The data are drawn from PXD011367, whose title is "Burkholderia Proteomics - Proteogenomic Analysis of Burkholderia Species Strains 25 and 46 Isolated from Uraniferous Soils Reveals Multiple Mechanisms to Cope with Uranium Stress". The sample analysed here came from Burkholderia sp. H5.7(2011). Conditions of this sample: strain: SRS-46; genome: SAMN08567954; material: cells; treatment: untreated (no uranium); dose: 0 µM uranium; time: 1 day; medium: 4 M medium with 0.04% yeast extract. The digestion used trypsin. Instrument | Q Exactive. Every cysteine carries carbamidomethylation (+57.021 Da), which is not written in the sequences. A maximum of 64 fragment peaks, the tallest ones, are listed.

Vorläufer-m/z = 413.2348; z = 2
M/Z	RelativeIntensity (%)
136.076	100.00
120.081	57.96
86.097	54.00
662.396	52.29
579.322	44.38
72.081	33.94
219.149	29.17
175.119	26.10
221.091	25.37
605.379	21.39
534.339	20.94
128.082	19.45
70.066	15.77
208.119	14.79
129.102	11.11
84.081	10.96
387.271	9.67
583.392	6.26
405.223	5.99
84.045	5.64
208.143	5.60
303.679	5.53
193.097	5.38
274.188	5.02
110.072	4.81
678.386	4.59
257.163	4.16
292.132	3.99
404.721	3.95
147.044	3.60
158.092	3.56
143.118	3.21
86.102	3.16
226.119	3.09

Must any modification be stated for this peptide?
No, none.

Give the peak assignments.
y_1: 175.119
y_2: 274.188
y_3: 387.271
y_4: 534.339
y_5: 605.379
y_6: 662.396
b_2: 221.091
b_3: 292.132
y_1-17: 158.092
y_2-17: 257.163
a_2: 193.097
prec-17^2: 404.721
V immonium: 72.081
L/I immonium: 86.097
F immonium: 120.081
Y immonium: 136.076

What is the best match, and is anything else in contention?
1. YGAFLVR	0.99

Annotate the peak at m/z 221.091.
m/z 221.091 is b_2: the first 2 residues (YG), charge 1+.